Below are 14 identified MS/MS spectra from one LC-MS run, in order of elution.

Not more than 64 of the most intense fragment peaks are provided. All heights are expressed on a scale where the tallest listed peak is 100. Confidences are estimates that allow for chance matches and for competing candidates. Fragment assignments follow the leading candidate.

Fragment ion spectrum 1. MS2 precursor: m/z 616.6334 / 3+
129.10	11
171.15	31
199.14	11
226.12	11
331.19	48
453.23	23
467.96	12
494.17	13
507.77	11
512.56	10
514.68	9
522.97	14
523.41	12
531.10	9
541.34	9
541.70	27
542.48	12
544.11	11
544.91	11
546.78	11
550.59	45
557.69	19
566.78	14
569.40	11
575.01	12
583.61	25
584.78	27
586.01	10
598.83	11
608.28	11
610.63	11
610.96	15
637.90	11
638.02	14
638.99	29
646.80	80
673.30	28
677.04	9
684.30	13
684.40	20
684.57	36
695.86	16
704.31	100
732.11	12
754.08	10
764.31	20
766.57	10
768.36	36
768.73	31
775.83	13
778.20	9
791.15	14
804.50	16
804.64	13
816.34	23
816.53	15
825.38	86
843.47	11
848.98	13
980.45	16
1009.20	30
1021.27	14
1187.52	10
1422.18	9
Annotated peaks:
mz,ion
331.19,y6++
453.23,y8++ +ED
646.80,y12++
704.31,y13++ +D
768.36,y14++ +K
825.38,y15++ +N
550.59,y15+++
583.61,y16+++ +V
199.14,b2 +VV
1187.52,b11
171.15,a2
610.63,prec-H2O+++
610.96,prec-NH3+++
Candidate: VVNKDGNTDEDTRGTAR
Estimated probability: 0.90
Formula: C72H122N26O31; Organism: Pisum sativum; Residues the ladder does not order: G6-D9, E10-D11, T12-R17

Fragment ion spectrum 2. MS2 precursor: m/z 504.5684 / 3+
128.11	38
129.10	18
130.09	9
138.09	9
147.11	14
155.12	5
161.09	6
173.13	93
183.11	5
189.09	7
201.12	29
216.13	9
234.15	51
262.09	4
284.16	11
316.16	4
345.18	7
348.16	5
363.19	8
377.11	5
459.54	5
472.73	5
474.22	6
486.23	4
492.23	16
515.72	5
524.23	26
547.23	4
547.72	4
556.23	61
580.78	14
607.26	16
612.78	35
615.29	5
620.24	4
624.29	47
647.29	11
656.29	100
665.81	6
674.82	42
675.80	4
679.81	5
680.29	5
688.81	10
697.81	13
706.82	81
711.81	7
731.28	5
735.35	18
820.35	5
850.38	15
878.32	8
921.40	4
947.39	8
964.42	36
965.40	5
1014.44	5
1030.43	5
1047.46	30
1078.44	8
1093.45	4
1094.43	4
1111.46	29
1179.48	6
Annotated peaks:
mz,ion
147.11,y1 +K
234.15,y2 +S
363.19,y3 +E
492.23,y4 +E
607.26,y5 +D
735.35,y6 +K
850.38,y7 +D
964.42,y8 +N
1111.46,y9 +M[Oxidation]
556.23,y9++
612.78,y10++ +I
656.29,y11++ +S
706.82,y12++ +T
201.12,b2 +VT
129.10,y1-H2O
130.09,y1-NH3
216.13,y2-H2O
345.18,y3-H2O
474.22,y4-H2O
947.39,y8-NH3
1047.46,y9-CH4SO
1093.45,y9-H2O
1094.43,y9-NH3
524.23,y9-CH4SO++
547.23,y9-H2O++
547.72,y9-NH3++
580.78,y10-CH4SO++
624.29,y11-CH4SO++
647.29,y11-H2O++
674.82,y12-CH4SO++
697.81,y12-H2O++
183.11,b2-H2O
173.13,a2
161.09,int TS-CO
189.09,int TS
262.09,int M[Oxidation]N
348.16,int SIM[Oxidation]
377.11,int M[Oxidation]ND
Candidate: VTSIM[Oxidation]NDKDEESK
Estimated probability: 0.99
Formula: C60H102N16O27S; Residues the ladder does not order: none

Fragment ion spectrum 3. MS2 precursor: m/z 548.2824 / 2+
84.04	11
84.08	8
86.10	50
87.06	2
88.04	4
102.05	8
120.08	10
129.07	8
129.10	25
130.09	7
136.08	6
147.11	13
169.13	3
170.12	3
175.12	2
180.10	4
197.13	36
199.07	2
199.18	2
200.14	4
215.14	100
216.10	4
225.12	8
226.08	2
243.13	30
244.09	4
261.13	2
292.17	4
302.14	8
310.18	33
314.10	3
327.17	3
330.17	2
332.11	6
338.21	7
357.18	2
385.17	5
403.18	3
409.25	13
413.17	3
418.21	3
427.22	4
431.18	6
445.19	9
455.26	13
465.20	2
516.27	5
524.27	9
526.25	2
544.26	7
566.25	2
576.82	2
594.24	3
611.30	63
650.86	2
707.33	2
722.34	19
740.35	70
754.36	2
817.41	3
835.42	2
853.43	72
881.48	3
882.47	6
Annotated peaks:
mz,ion
147.11,y1 +K
310.18,y2 +Y
409.25,y3 +V
524.27,y4 +D
611.30,y5 +S
740.35,y6 +E
853.43,y7 +L
427.22,y7++
243.13,b2 +EI
129.10,y1-H2O
130.09,y1-NH3
292.17,y2-H2O
722.34,y6-H2O
835.42,y7-H2O
418.21,y7-H2O++
225.12,b2-H2O
338.21,b3-H2O
102.05,a1
215.14,a2
302.14,int SDV
314.10,int ESD-H2O
330.17,int LES
332.11,int ESD
431.18,int ESDV
445.19,int LESD
465.20,int SDVY
84.04,immonium E-H2O
84.08,immonium K-NH3
86.10,immonium L/I
88.04,immonium D
136.08,immonium Y
Candidate: EILESDVYK
Estimated probability: 0.99
Formula: C49H78N10O18; Organism: Pisum sativum; Residues the ladder does not order: E1-I2

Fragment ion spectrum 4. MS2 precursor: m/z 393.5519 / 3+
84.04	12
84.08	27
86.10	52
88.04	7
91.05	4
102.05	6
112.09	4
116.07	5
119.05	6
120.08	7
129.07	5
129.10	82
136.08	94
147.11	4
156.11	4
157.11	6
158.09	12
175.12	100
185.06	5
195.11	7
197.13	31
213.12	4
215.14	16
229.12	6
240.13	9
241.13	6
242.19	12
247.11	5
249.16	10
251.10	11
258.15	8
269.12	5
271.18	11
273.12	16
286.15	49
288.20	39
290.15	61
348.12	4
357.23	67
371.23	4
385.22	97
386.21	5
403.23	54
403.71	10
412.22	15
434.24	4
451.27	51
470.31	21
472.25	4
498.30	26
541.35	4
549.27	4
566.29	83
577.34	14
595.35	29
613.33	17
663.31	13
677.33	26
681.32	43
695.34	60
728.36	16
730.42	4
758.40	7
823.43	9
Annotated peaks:
mz,ion
175.12,y1 +R
290.15,y2 +D
403.23,y3 +I
566.29,y4 +Y
695.34,y5 +E
823.43,y6 +K
412.22,y6++
157.11,y1-H2O
158.09,y1-NH3
273.12,y2-NH3
385.22,y3-H2O
549.27,y4-NH3
677.33,y5-H2O
403.71,y6-NH3++
595.35,b5-H2O
758.40,b6-H2O
102.05,a1
215.14,a2
229.12,int ID
242.19,int LK
371.23,int LKE
84.04,immonium E-H2O
84.08,immonium K-NH3
86.10,immonium L/I
88.04,immonium D
112.09,immonium R-NH3
136.08,immonium Y
Candidate: ELLKEYIDR
Estimated probability: 0.99
Formula: C53H87N13O17; Organism: Pisum sativum; Residues the ladder does not order: E1-L3
Looks chimeric with: REVLDDYLR [z=3] - b2 286.15, y2 288.20, y3 451.27, b4 498.30, b5 613.33, y5 681.32, b6 728.36

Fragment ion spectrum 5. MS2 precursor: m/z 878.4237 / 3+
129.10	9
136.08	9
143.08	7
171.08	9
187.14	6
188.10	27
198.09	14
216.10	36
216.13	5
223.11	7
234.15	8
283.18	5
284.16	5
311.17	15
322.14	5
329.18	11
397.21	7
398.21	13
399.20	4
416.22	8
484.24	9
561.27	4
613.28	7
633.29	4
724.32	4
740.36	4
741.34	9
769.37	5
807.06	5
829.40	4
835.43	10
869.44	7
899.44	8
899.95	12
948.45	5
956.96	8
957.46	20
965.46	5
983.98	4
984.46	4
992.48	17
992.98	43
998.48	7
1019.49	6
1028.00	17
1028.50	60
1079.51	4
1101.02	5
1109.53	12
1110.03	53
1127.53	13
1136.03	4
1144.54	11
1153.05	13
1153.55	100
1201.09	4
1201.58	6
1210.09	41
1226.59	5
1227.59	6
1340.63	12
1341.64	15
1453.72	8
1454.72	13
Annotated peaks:
mz,ion
234.15,y2 +SK
397.21,y3 +Y
484.24,y4 +S
613.28,y5 +E
741.34,y6 +Q
869.44,y7 +K
998.48,y8 +E
1127.53,y9 +E
1226.59,y10 +V
1340.63,y11 +N
1453.72,y12 +L
899.44,y15++ +ESK
956.96,y16++ +D
992.48,y17++ +A
1028.00,y18++ +A
1109.53,y19++ +Y
1153.05,y20++ +S
216.10,b2 +NT
329.18,b3 +L
416.22,b4 +S
129.10,y1-H2O
216.13,y2-H2O
724.32,y6-NH3
948.45,y16-NH3++
983.98,y17-NH3++
1019.49,y18-NH3++
1101.02,y19-NH3++
1144.54,y20-NH3++
1201.09,y21-NH3++
198.09,b2-H2O
311.17,b3-H2O
398.21,b4-H2O
561.27,b5-H2O
633.29,b6-NH3
1110.03,b20-H2O++
188.10,a2
143.08,int AA
322.14,int SYA
136.08,immonium Y
899.95,y15++ isotope
1227.59,y10 isotope
1341.64,y11 isotope
1454.72,y12 isotope
Candidate: NTLSYAADESKLNVEEKQESYSK
Estimated probability: 0.99
Formula: C112H177N29O44; Residues the ladder does not order: N1-T2, E9-K11, S22-K23

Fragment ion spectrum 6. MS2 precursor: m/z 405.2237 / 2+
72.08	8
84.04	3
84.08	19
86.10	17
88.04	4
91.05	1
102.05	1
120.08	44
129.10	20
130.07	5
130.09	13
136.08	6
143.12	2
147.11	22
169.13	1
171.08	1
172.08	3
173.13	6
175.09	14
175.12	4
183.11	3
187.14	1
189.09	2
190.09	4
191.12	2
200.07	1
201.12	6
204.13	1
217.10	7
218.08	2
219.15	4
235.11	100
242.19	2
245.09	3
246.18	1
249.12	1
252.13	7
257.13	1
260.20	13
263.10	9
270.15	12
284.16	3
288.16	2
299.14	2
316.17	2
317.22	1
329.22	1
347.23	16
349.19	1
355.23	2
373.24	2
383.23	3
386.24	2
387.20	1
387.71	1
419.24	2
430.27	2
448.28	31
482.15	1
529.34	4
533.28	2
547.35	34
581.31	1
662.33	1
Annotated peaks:
mz,ion
147.11,y1 +K
260.20,y2 +L
347.23,y3 +S
448.28,y4 +T
547.35,y5 +V
263.10,b2 +DF
129.10,y1-H2O
130.09,y1-NH3
242.19,y2-H2O
329.22,y3-H2O
430.27,y4-H2O
529.34,y5-H2O
245.09,b2-H2O
88.04,a1
235.11,a2
171.08,int TS-H2O
173.13,int VT-CO
183.11,int VT-H2O
189.09,int TS
201.12,int VT
270.15,int VTS-H2O
288.16,int VTS
72.08,immonium V
84.08,immonium K-NH3
86.10,immonium L/I
120.08,immonium F
Candidate: DFVTSLK
Estimated probability: 0.99
Formula: C37H60N8O12; Organism: Pisum sativum; Residues the ladder does not order: D1-F2

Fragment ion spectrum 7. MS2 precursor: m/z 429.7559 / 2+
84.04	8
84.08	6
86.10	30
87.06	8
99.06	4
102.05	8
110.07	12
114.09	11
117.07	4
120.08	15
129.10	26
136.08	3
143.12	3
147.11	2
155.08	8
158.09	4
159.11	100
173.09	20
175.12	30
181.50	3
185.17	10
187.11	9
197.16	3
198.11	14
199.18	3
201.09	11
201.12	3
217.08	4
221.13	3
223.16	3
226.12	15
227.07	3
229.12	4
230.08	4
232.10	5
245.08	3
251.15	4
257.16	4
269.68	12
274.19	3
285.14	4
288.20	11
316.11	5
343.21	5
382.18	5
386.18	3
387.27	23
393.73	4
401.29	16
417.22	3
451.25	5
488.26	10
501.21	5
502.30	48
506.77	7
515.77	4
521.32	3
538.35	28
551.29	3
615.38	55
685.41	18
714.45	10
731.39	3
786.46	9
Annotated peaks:
mz,ion
175.12,y1 +R
288.20,y2 +L
387.27,y3 +V
502.30,y4 +D
615.38,y5 +L
158.09,y1-NH3
226.12,b2-H2O
84.08,immonium K-NH3
86.10,immonium L/I
Candidate: KDLDVLR
Estimated probability: 0.95
Could also be: GSLVDVIR, probability 0.05
The evidence is split between these peptides.
Formula: C37H67N11O12; Organism: Pisum sativum; Residues the ladder does not order: K1-D2
Looks chimeric with: SVAEDTFHIIR [z=3] - b2 187.11, y3 401.29, y4 538.35, y5 685.41, y6 786.46

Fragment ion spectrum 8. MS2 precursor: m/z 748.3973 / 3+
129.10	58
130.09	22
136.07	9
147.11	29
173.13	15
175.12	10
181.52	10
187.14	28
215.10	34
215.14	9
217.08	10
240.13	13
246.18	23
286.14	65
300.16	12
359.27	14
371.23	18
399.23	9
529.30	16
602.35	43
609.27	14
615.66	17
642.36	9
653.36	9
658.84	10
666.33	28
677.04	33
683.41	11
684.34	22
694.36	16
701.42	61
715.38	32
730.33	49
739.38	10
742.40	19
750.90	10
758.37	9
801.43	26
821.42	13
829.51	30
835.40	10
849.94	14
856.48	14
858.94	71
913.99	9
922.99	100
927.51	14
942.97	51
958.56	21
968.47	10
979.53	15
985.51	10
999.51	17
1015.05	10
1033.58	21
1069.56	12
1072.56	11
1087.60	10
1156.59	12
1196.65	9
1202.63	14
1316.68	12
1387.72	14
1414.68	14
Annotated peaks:
mz,ion
147.11,y1 +K
246.18,y2 +V
359.27,y3 +I
602.35,y6 +GAD
701.42,y7 +V
829.51,y8 +K
958.56,y9 +E
1087.60,y10 +E
1202.63,y11 +D
1316.68,y12 +N
658.84,y12++
1387.72,y13 +A
694.36,y13++
750.90,y14++ +L
801.43,y15++ +T
858.94,y16++ +D
922.99,y17++ +K
979.53,y18++ +I
653.36,y18+++
1015.05,y19++ +A
677.04,y19+++
1072.56,y20++ +D
715.38,y20+++
215.10,b2 +VD
286.14,b3 +A
399.23,b4 +I
642.36,b6 +KD
856.48,b8 +TL
927.51,b9 +A
1156.59,b11 +ND
1414.68,b13 +EE
821.42,b15++ +KV
849.94,b16++ +G
942.97,b18++ +AD
999.51,b19++ +I
129.10,y1-H2O
130.09,y1-NH3
683.41,y7-H2O
913.99,y17-H2O++
371.23,a4
742.40,prec-H2O+++
187.14,int TL-CO
215.14,int TL
217.08,int DT
300.16,int DAI
Candidate: VDAIKDTLANDEEKVGADIVK
Estimated probability: 0.99
Formula: C96H163N25O36; Organism: Pisum sativum; Residues the ladder does not order: A17-D18

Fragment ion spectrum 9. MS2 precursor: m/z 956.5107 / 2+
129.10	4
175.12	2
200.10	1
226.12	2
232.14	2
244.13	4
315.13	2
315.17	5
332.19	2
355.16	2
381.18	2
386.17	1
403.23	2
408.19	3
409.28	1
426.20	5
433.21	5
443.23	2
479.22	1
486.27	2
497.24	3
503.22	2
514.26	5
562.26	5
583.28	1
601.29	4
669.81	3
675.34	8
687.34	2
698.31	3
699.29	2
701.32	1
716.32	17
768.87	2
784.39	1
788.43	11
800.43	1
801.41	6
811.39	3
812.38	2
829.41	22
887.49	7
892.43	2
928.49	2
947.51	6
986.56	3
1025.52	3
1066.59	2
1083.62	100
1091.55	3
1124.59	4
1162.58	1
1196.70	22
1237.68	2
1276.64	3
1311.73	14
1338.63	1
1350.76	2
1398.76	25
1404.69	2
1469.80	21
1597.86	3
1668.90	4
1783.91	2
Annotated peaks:
mz,ion
175.12,y1 +R
232.14,y2 +G
433.21,y4 +NS
562.26,y5 +E
675.34,y6 +I
788.43,y7 +L
887.49,y8 +V
986.56,y9 +V
1083.62,y10 +P
1196.70,y11 +I
1311.73,y12 +D
1398.76,y13 +S
1469.80,y14 +A
1597.86,y15 +Q
1668.90,y16 +A
1783.91,y17 +D
244.13,b2 +KD
315.17,b3 +A
443.23,b4 +Q
514.26,b5 +A
601.29,b6 +S
716.32,b7 +D
829.41,b8 +I
1025.52,b10 +PV
1124.59,b11 +V
1237.68,b12 +L
1350.76,b13 +I
1066.59,y10-NH3
226.12,b2-H2O
426.20,b4-NH3
497.24,b5-NH3
583.28,b6-H2O
698.31,b7-H2O
699.29,b7-NH3
811.39,b8-H2O
812.38,b8-NH3
486.27,a5
801.41,a8
947.51,prec-H2O++
200.10,int AQ
315.13,int DAQ
386.17,int DAQA
409.28,int IPVV
Candidate: KDAQASDIPVVLIENSGR
Estimated probability: 0.99
Formula: C81H138N24O29; Organism: Pisum sativum; Residues the ladder does not order: N15-S16

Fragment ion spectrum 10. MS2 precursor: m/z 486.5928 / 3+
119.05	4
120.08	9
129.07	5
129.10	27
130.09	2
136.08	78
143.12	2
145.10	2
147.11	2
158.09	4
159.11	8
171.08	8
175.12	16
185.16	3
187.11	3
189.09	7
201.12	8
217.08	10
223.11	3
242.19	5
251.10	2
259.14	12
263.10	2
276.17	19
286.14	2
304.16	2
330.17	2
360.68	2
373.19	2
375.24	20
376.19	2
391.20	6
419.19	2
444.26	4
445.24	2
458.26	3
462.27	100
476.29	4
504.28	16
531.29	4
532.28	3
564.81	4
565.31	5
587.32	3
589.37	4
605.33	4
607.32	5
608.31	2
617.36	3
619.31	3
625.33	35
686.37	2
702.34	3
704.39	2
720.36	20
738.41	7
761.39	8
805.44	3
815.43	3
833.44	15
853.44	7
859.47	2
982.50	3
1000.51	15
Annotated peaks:
mz,ion
175.12,y1 +R
276.17,y2 +T
375.24,y3 +V
462.27,y4 +S
625.33,y5 +Y
738.41,y6 +L
853.44,y7 +D
1000.51,y8 +F
564.81,y9++ +K
217.08,b2 +TD
330.17,b3 +I
458.26,b4 +K
605.33,b5 +F
720.36,b6 +D
360.68,b6++
833.44,b7 +L
158.09,y1-NH3
259.14,y2-NH3
444.26,y4-H2O
445.24,y4-NH3
607.32,y5-H2O
304.16,y5-H2O++
982.50,y8-H2O
587.32,b5-H2O
702.34,b6-H2O
815.43,b7-H2O
189.09,a2
805.44,a7
159.11,int SV-CO
187.11,int SV
201.12,int VT
223.11,int YS-CO
242.19,int IK
251.10,int YS
263.10,int FD
376.19,int FDL
391.20,int KFD
504.28,int DIKF
120.08,immonium F
136.08,immonium Y
565.31,y9++ isotope
Candidate: TDIKFDLYSVTR
Estimated probability: 0.99
Formula: C66H104N16O21; Organism: Pisum sativum; Residues the ladder does not order: T1-D2

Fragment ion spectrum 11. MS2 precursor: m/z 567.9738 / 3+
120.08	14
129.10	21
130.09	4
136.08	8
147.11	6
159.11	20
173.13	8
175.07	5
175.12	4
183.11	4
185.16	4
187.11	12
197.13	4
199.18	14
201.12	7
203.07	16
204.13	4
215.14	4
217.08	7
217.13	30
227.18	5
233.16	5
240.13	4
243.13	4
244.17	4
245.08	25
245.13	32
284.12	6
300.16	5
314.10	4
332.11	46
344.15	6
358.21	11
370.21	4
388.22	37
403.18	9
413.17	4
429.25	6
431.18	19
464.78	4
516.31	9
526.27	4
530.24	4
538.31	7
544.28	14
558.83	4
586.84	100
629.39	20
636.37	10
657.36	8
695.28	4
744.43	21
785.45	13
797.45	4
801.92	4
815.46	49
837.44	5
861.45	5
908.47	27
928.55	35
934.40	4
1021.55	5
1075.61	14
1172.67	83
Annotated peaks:
mz,ion
147.11,y1 +K
204.13,y2 +G
388.22,y4 +PS
516.31,y5 +K
629.39,y6 +L
744.43,y7 +D
815.46,y8 +A
928.55,y9 +I
464.78,y9++
1075.61,y10 +F
538.31,y10++
1172.67,y11 +P
586.84,y11++
636.37,y12++ +V
801.92,y15++ +SDE
187.11,b2 +VS
431.18,b4 +DE
530.24,b5 +V
129.10,y1-H2O
130.09,y1-NH3
370.21,y4-H2O
797.45,y8-H2O
284.12,b3-H2O
413.17,b4-H2O
159.11,a2
403.18,a4
175.07,int SD-CO
197.13,int VP
203.07,int SD
217.08,int DE-CO
217.13,int PF-CO
245.08,int DE
245.13,int PF
300.16,int IAD
314.10,int SDE-H2O
332.11,int SDE
344.15,int DEV
358.21,int PFI
429.25,int PFIA
544.28,int PFIAD
657.36,int PFIADL
120.08,immonium F
Candidate: VSDEVPFIADLKPSGK
Estimated probability: 0.99
Formula: C77H124N18O25; Organism: Pisum sativum; Residues the ladder does not order: D3-E4, P13-S14

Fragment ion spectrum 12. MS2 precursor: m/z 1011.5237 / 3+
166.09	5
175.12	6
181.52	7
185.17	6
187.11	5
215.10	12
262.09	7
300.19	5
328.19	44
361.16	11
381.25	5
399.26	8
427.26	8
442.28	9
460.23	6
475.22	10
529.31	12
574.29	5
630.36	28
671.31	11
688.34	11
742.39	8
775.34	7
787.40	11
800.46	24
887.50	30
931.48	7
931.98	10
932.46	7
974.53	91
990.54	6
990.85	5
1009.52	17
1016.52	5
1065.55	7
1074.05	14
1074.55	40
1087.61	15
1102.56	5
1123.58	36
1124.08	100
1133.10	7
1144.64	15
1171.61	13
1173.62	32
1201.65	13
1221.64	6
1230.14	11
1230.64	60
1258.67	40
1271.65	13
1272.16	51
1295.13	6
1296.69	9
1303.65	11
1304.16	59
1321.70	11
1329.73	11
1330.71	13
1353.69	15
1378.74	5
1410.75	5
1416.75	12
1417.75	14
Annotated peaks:
mz,ion
175.12,y1 +R
442.28,y4 +GPL
529.31,y5 +S
630.36,y6 +T
800.46,y8 +GI
887.50,y9 +S
974.53,y10 +S
1087.61,y11 +I
1144.64,y12 +G
1201.65,y13 +G
1258.67,y14 +G
1329.73,y15 +A
1416.75,y16 +S
931.48,y21++
1009.52,y22++ +R
1074.05,y23++ +E
1123.58,y24++ +V
1230.14,y26++ +NV
1303.65,y27++ +M[Oxidation]
215.10,b2 +VD
328.19,b3 +L
427.26,b4 +V
574.29,b5 +M[Oxidation]
688.34,b6 +N
787.40,b7 +V
1171.61,b10 +VER
1221.64,y26-NH3++
1271.65,y27-CH4SO++
1295.13,y27-NH3++
671.31,b6-NH3
187.11,a2
300.19,a3
399.26,a4
262.09,int M[Oxidation]N
361.16,int VM[Oxidation]N
475.22,int DLVM[Oxidation]
931.98,y21++ isotope
1417.75,y16 isotope
Candidate: VDLVM[Oxidation]NVVERPSGGFSAGGGISSGITSGPLR
Estimated probability: 0.99
Formula: C129H214N38O44S; Organism: Pisum sativum; Residues the ladder does not order: V1-D2, P11-F15, G24-I25, G28-L30

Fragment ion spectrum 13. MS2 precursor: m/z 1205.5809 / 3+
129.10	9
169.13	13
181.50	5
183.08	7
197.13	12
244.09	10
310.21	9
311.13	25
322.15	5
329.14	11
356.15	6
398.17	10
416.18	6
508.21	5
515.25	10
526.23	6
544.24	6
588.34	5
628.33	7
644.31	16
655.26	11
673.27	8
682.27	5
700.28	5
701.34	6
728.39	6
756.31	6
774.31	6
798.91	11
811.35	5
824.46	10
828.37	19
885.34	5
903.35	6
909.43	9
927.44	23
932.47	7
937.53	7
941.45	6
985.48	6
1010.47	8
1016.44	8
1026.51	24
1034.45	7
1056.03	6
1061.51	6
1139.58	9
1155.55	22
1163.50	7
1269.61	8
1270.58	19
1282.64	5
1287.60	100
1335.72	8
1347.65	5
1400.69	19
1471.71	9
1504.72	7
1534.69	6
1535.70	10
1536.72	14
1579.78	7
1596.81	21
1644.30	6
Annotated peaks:
mz,ion
588.34,y5
932.47,y8 +ENT
1061.51,y9 +E
1287.60,y11 +PE
644.31,y11++
1400.69,y12 +L
1596.81,y14 +PV
798.91,y14++
1056.03,y18++
329.14,b3 +EAQ
416.18,b4 +S
544.24,b5 +Q
673.27,b6 +E
1034.45,b9 +TM[Oxidation]I
1163.50,b10 +E
244.09,y2-H2O
1269.61,y11-H2O
1270.58,y11-NH3
1579.78,y14-NH3
1282.64,y22-NH3++
183.08,b2-H2O
311.13,b3-H2O
398.17,b4-H2O
526.23,b5-H2O
655.26,b6-H2O
756.31,b7-H2O
903.35,b8-H2O
1016.44,b9-H2O
1155.55,b20-H2O++
169.13,int PV-CO
197.13,int PV
310.21,int PVL
356.15,int PEE
515.25,int KEEQ
700.28,int PEEENT
Candidate: EAQSQETM[Oxidation]IEEVLKEEQPVLPEEENTKVVEN
Estimated probability: 0.90
Formula: C152H248N38O61S; Organism: Pisum sativum; Residues the ladder does not order: E1-Q3, T7-I9, E11-L13, K14-Q17, P18-V19, P21-E22, E24-T26, K27-N31

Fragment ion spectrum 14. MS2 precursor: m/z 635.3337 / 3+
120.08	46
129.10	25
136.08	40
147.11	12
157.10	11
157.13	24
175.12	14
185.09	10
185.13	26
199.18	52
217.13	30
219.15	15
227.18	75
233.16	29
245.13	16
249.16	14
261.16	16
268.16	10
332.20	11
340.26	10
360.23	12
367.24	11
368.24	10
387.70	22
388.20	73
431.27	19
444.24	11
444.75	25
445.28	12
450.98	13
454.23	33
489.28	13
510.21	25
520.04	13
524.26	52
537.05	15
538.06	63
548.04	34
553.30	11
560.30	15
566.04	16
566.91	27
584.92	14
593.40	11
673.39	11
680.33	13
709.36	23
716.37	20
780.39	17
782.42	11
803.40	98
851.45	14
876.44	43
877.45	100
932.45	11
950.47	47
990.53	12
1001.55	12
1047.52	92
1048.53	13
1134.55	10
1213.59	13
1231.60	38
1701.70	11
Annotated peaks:
mz,ion
147.11,y1 +K
454.23,y4 +SGY
553.30,y5 +V
803.40,y7 +SY
950.47,y8 +F
1047.52,y9 +P
524.26,y9++
1134.55,y10 +S
1231.60,y11 +P
185.13,b2 +IA
445.28,b4 +LF
673.39,b6 +VE
129.10,y1-H2O
932.45,y8-H2O
1213.59,y11-H2O
157.13,a2
332.20,int ALF
360.23,int LFV
431.27,int ALFV
489.28,int LFVE
120.08,immonium F
136.08,immonium Y
Candidate: IALFVEPSPFSYVSGYK
Estimated probability: 0.99
Formula: C93H134N18O25; Organism: Pisum sativum; Residues the ladder does not order: I1-A2, L3-F4, V5-E6, S11-Y12, S14-Y16

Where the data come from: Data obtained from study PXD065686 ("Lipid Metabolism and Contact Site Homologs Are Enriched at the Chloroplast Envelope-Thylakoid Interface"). Material from Lathyrus oleraceus was analysed. Sample details: material: chloroplast membrane fraction; extract: sucrose gradient membrane fraction, in-gel tryptic digest. The digestion used trypsin. The measurements were made on Orbitrap Eclipse.